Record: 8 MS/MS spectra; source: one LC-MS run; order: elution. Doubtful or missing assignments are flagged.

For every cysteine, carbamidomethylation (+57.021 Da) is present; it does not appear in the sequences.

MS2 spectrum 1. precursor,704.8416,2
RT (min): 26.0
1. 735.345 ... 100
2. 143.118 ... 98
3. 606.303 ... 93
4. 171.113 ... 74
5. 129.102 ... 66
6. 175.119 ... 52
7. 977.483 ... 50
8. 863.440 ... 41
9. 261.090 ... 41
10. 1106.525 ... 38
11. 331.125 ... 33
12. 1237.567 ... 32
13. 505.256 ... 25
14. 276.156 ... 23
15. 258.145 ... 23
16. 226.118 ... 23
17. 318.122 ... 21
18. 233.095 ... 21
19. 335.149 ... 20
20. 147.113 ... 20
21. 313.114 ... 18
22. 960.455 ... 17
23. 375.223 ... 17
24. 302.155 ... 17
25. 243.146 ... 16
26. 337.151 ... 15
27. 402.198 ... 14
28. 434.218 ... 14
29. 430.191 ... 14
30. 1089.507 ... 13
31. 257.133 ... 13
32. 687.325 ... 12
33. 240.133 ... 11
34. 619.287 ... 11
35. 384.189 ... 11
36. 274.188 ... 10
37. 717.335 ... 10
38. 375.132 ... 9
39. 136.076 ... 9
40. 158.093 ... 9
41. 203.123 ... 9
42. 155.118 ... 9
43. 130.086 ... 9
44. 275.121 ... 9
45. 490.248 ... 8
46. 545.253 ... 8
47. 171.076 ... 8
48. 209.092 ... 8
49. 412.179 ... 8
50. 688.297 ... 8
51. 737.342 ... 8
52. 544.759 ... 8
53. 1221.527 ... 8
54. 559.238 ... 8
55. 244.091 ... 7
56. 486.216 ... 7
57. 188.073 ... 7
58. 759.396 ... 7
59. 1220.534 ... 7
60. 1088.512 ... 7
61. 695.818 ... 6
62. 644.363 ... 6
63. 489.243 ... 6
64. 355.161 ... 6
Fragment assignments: 143.118 (a2+) | 158.093 (y1-NH3+) | 171.113 (b2+) | 175.119 (y1+) | 233.095 (int(ME-CO)) | 240.133 (int(KE-H2O)) | 243.146 (int(NK)) | 244.091 (int(EN)) | 258.145 (int(KE)) | 261.090 (int(ME)) | 302.155 (b3+) | 318.122 (y2-NH3+) | 335.149 (y2+) | 375.132 (int(MEN)) | 434.218 (y3+) | 489.243 (y8++) | 505.256 (y4+) | 544.759 (y9-H2O++) | 545.253 (y9-NH3++) | 606.303 (y5+) | 619.287 (y10++) | 717.335 (y6-H2O+) | 735.345 (y6+) | 863.440 (y7+) | 960.455 (y8-NH3+) | 977.483 (y8+) | 1088.512 (y9-H2O+) | 1089.507 (y9-NH3+) | 1106.525 (y9+) | 1220.534 (y10-NH3+) | 1221.527 (y10-NH3+ M+1) | 1237.567 (y10+)
Interpretation: AVMENKETAVCR isolated at M+1
How sure: 99%
PTMs: only the fixed ones; Explained intensity: 68%; Cleavages seen: 10 of 11; Neutral mass: 1407.669 Da (M+1 peak)

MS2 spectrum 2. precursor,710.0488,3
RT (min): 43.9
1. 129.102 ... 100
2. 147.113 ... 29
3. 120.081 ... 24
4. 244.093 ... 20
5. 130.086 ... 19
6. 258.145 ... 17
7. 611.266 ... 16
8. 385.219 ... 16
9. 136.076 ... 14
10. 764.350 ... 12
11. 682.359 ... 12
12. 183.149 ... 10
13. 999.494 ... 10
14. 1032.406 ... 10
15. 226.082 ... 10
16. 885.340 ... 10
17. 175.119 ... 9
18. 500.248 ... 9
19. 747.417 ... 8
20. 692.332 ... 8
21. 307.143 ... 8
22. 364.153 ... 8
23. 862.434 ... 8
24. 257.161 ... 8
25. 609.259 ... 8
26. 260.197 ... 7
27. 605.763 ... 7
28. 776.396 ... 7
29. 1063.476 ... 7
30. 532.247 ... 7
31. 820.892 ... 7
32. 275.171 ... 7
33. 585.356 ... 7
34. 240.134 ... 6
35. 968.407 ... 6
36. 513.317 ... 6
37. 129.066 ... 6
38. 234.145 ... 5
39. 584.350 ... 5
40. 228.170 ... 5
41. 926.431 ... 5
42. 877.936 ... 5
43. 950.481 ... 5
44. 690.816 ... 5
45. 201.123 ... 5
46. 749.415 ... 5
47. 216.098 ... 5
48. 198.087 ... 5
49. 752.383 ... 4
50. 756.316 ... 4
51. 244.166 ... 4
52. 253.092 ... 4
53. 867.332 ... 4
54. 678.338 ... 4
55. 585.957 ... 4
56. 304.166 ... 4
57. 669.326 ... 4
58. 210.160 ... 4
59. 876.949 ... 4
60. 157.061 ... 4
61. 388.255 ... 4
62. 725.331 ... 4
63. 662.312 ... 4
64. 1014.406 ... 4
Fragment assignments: 120.081 (immonium F) | 129.102 (y1-H2O+) | 130.086 (y1-NH3+) | 147.113 (y1+) | 210.160 (b2-H2O+) | 228.170 (b2+) | 244.166 (y4++) | 260.197 (y2+) | 752.383 (b14++) | 876.949 (y16++) | 877.936 (b16++) | 950.481 (y17++)
Interpretation: KVFGIDTNSSSRPNHNIIK isolated at M+1
How sure: 90%
PTMs: none; Explained intensity: 35%; Cleavages seen: 7 of 18; Neutral mass: 2127.125 Da (M+1 peak)

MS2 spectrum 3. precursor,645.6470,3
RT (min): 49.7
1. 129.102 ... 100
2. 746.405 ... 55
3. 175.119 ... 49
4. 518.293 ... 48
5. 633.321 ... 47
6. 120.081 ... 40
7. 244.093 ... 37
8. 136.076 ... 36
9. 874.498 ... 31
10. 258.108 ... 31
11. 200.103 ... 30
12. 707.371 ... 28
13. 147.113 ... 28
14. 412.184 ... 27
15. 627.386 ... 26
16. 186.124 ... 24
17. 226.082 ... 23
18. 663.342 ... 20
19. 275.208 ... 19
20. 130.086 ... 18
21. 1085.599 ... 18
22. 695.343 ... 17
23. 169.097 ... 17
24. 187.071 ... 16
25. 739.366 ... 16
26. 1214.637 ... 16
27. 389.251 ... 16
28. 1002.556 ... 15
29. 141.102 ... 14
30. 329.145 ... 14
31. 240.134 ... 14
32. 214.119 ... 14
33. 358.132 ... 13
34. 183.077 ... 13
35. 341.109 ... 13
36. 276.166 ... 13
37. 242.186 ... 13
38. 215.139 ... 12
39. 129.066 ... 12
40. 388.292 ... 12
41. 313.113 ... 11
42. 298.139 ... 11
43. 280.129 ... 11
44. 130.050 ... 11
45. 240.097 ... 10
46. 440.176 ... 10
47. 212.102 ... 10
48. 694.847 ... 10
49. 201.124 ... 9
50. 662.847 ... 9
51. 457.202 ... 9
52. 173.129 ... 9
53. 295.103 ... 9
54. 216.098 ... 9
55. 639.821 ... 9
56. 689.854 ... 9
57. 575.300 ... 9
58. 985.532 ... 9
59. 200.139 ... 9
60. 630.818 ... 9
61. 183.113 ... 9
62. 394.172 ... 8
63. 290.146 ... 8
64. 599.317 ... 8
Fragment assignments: 175.119 (y1+) | 186.124 (y3-H2O++) | 187.071 (int(GE)) | 200.103 (int(AQ)) | 214.119 (int(NV)) | 215.139 (int(LT)) | 216.098 (a3+) | 226.082 (b3-H2O+) | 240.097 (int(QE-H2O)) | 242.186 (int(KL)) | 244.093 (b3+) | 258.108 (int(QE)) | 276.166 (y2+) | 329.145 (int(AQE)) | 341.109 (b4-NH3+) | 358.132 (b4+) | 389.251 (y3+) | 440.176 (b5-NH3+) | 457.202 (b5+) | 518.293 (y4+) | 575.300 (y9++) | 630.818 (y10-H2O++) | 633.321 (y5+) | 639.821 (y10++) | 694.847 (y11-H2O++) | 695.343 (y11-NH3++) | 707.371 (y12-CH4SO++) | 739.366 (y12++) | 746.405 (y6+) | 874.498 (y7+) | 985.532 (y8-NH3+) | 1002.556 (y8+) | 1085.599 (y9-CH4SO+) | 1214.637 (y10-CH4SO+)
Interpretation: GGENVAQEM[+15.9949]QKLDELTR isolated at M+1
How sure: 99%
PTMs: oxidation on M9; Explained intensity: 56%; Cleavages seen: 13 of 16; Neutral mass: 1933.919 Da (M+1 peak)

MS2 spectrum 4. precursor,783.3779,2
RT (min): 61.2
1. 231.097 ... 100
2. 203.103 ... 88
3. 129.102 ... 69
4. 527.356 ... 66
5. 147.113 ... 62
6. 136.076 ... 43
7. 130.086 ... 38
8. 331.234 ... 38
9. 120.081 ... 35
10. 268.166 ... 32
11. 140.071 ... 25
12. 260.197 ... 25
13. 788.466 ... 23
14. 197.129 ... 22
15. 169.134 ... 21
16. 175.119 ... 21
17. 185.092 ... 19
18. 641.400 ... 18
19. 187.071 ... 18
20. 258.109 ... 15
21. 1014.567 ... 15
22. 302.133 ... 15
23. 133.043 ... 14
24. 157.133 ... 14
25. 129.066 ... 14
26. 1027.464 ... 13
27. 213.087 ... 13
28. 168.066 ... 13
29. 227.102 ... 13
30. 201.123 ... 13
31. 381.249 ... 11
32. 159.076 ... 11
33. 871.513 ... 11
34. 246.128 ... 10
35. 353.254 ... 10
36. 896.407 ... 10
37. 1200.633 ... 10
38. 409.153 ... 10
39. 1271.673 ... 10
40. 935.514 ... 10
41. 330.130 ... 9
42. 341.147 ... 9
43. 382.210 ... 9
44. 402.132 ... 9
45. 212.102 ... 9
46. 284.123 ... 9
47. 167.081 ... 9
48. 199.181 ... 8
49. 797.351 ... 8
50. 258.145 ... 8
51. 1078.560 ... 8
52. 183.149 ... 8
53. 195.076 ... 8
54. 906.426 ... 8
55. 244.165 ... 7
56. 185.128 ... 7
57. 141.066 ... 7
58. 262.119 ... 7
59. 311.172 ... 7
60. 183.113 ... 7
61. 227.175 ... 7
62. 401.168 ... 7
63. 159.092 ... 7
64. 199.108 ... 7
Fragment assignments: 120.081 (immonium F) | 129.066 (int(AG)) | 129.102 (y1-H2O+) | 130.086 (y1-NH3+) | 147.113 (y1+) | 157.133 (int(AI-CO)) | 159.076 (int(GE-CO)) | 169.134 (int(PV-CO)) | 185.128 (int(AI)) | 187.071 (int(GE)) | 197.129 (int(PV)) | 203.103 (a2+) | 212.102 (int(NP)) | 213.087 (b2-H2O+) | 231.097 (b2+) | 258.109 (int(EAG)) | 260.197 (y2+) | 262.119 (int(FN)) | 268.166 (int(PVA)) | 284.123 (b3-H2O+) | 302.133 (b3+) | 311.172 (int(NPV)) | 330.130 (int(GEE[+14.0157])) | 331.234 (y3+) | 341.147 (b4-H2O+) | 381.249 (int(PVAI)) | 382.210 (int(NPVA)) | 401.168 (int(AGEE[+14.0157])) | 409.153 (int(M[+15.9949]FN)) | 527.356 (y5+) | 641.400 (y6+) | 788.466 (y7+) | 1014.567 (y9-CH4SO+) | 1078.560 (y9+) | 1200.633 (y11-CH4SO+)
Interpretation: TEAGEE[+14.0157]M[+15.9949]FNPVAIK
How sure: 85%
Close rivals: other, probability 15%
PTMs: methylation on E6 and oxidation on M7; Explained intensity: 72%; Cleavages seen: 9 of 13; Neutral mass: 1564.741 Da

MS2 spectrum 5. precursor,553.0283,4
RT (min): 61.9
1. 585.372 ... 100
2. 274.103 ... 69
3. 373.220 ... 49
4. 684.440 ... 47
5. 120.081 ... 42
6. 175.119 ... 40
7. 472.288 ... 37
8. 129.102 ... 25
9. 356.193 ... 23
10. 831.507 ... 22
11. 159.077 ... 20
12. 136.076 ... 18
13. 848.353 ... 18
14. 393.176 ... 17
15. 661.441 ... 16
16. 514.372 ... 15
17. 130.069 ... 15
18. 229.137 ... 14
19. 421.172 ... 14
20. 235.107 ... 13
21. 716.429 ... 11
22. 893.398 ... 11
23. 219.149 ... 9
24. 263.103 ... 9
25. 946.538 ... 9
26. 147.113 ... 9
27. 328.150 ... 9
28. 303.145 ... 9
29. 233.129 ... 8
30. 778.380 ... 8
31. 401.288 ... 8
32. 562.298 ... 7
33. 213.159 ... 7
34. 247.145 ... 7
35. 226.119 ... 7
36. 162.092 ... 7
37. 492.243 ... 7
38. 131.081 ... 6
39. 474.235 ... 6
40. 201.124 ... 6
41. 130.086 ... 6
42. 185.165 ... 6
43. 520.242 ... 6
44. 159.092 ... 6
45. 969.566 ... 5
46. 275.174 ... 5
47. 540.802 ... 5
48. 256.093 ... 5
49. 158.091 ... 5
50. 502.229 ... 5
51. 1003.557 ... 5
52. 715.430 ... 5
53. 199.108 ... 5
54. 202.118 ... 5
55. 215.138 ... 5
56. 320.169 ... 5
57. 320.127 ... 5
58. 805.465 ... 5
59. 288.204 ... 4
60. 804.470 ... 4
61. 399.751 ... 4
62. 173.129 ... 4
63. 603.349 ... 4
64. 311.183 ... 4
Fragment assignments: 120.081 (immonium F) | 136.076 (immonium Y) | 158.091 (y1-NH3+) | 175.119 (y1+) | 288.204 (y2+) | 303.145 (b2-NH3+) | 320.169 (b2+) | 399.751 (y6++) | 401.288 (y3+) | 514.372 (y4+) | 540.802 (y9-NH3++) | 562.298 (b4+) | 661.441 (y5+) | 778.380 (b6+) | 893.398 (b7+) | 969.566 (y8+)
Interpretation: YRLETDDM[+15.9949]AQGNHFLLLR isolated at M+1
How sure: 99%
PTMs: oxidation on M8; Explained intensity: 23%; Cleavages seen: 11 of 17; Neutral mass: 2208.084 Da (M+1 peak)

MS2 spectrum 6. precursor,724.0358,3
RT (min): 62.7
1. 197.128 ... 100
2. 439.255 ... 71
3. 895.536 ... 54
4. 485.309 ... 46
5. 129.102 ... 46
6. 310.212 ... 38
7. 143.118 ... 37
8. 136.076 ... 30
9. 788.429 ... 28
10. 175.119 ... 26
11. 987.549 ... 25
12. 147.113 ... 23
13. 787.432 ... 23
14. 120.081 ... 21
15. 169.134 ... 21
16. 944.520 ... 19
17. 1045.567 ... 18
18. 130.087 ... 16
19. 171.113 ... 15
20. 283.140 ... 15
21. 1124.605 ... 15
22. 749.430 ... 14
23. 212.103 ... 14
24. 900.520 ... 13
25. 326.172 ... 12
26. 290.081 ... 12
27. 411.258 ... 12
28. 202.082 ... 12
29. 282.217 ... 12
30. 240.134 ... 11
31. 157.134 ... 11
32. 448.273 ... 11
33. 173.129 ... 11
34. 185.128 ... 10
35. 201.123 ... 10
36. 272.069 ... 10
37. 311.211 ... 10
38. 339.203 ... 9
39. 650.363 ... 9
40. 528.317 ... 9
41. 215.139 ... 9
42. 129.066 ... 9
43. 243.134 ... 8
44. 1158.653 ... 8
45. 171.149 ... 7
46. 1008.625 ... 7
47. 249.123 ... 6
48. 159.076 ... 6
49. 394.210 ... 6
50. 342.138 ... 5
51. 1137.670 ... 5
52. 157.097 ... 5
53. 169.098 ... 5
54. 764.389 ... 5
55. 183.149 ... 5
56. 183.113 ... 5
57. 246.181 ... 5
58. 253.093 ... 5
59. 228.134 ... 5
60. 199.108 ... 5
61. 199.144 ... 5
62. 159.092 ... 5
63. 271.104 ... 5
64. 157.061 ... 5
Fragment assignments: 143.118 (a2+) | 171.113 (b2+) | 175.119 (y1+) | 528.317 (y4+) | 764.389 (y14++) | 787.432 (y7+) | 900.520 (y8+) | 987.549 (y9+) | 1124.605 (y10+)
Interpretation: GINSSALASNMHSIGTTPE[+14.0157]IR
How sure: 40%
Close rivals: other, probability 60%
Neutral mass: 2169.086 Da

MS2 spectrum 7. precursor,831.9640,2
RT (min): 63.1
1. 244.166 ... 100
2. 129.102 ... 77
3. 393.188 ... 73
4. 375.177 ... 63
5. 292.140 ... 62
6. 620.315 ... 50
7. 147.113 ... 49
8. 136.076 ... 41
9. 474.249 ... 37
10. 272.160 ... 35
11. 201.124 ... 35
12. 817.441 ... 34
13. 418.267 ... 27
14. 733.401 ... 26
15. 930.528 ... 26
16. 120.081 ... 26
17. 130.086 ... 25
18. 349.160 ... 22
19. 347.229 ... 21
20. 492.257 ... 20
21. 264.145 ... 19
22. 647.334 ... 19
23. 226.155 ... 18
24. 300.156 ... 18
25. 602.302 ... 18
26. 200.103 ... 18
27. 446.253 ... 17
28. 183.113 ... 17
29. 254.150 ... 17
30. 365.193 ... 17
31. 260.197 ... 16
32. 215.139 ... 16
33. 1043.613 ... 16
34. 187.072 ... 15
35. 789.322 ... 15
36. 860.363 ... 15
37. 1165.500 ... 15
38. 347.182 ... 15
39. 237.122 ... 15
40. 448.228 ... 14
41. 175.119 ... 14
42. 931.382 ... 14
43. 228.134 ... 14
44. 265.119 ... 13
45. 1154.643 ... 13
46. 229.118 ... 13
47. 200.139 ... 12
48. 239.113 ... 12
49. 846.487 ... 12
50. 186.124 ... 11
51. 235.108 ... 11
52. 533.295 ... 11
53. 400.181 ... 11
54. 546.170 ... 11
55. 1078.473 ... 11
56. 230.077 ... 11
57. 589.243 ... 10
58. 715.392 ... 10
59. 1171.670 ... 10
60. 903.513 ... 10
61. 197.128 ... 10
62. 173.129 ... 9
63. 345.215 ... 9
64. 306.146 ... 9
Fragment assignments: 129.102 (y1-H2O+) | 130.086 (y1-NH3+) | 147.113 (y1+) | 173.129 (int(TV-CO)) | 183.113 (int(TV-H2O)) | 187.072 (int(DA)) | 200.139 (int(VQ-CO)) | 201.124 (int(TV)) | 228.134 (int(VQ)) | 230.077 (int(ND)) | 239.113 (int(HT)) | 254.150 (int(ASL-H2O)) | 260.197 (y2+) | 264.145 (a3+) | 272.160 (int(ASL)) | 292.140 (b3+) | 347.229 (y3+) | 365.193 (a4+) | 375.177 (b4-H2O+) | 393.188 (b4+) | 400.181 (int(GLND)) | 418.267 (y4+) | 474.249 (b5-H2O+) | 492.257 (b5+) | 533.295 (y5+) | 602.302 (b6-H2O+) | 620.315 (b6+) | 647.334 (y6+) | 715.392 (b7-H2O+) | 733.401 (b7+) | 817.441 (y8+) | 846.487 (b8+) | 903.513 (b9+) | 930.528 (y9+) | 1043.613 (y10+) | 1154.643 (y11-NH3+) | 1171.670 (y11+)
Interpretation: [+26.0157]-AGHTVQIIGLNDASLK
How sure: 90%
PTMs: an acetaldehyde adduct on the N-terminus; Explained intensity: 65%; Cleavages seen: 13 of 15; Neutral mass: 1661.913 Da

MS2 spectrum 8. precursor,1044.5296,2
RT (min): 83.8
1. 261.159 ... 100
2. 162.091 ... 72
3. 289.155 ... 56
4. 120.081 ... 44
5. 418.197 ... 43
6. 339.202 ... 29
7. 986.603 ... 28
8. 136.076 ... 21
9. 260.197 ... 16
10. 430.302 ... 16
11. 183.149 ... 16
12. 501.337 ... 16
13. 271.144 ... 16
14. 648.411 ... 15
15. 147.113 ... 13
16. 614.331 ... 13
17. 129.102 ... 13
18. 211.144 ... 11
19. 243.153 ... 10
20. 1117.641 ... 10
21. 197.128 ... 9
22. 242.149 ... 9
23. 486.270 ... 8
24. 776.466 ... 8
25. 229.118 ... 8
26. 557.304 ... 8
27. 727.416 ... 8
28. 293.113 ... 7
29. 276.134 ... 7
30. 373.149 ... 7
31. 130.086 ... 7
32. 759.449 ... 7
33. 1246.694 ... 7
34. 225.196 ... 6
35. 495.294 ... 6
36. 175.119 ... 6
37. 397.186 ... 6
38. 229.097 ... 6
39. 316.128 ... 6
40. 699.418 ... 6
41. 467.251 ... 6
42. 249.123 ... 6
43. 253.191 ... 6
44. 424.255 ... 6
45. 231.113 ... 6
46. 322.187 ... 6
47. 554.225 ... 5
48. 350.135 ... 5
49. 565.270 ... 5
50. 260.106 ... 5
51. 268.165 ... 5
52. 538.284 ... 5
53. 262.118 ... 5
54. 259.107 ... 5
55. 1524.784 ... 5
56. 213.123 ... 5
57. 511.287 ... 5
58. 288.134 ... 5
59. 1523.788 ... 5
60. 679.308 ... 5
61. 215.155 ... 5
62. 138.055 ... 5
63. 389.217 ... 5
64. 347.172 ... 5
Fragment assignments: 120.081 (immonium F) | 129.102 (y1-H2O+) | 130.086 (y1-NH3+) | 136.076 (immonium Y) | 147.113 (y1+) | 162.091 (a1+) | 183.149 (int(PI-CO)) | 211.144 (int(PI)) | 229.118 (int(VE)) | 242.149 (int(IQ)) | 260.197 (y2+) | 261.159 (a2+) | 262.118 (int(FGG)) | 271.144 (b2-H2O+) | 276.134 (int(QF)) | 289.155 (b2+) | 293.113 (int(YE)) | 339.202 (int(PIQ)) | 347.172 (int(QFA)) | 350.135 (int(GYE)) | 389.217 (int(IQF)) | 418.197 (b3+) | 430.302 (y4+) | 486.270 (int(PIQF)) | 501.337 (y5+) | 557.304 (int(PIQFA)) | 565.270 (b4+) | 614.331 (int(PIQFAG)) | 648.411 (y6+) | 679.308 (b6+) | 776.466 (y7+) | 986.603 (y9+) | 1117.641 (y10+) | 1246.694 (y11+) | 1523.788 (y14+) | 1524.784 (y14+ M+1)
Interpretation: [+42.0106]-FVEFGGYEMPIQFAGILK
How sure: 85%
Close rivals: other, probability 15%
PTMs: acetylation on the N-terminus; Explained intensity: 80%; Cleavages seen: 13 of 17; Neutral mass: 2087.045 Da

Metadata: Species of origin: Treponema denticola ATCC 35405. Label-free proteomics of Treponema denticola outer membrane vesicles and cellular fractions to localise outer membrane proteins and lipoproteins. Whole cell samples are compared with other fractions across replicates. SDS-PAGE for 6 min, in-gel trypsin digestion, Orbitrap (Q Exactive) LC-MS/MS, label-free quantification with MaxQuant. Sample conditions: strain: ATCC 35405. Proteins were digested with trypsin. The instrument used was Q Exactive.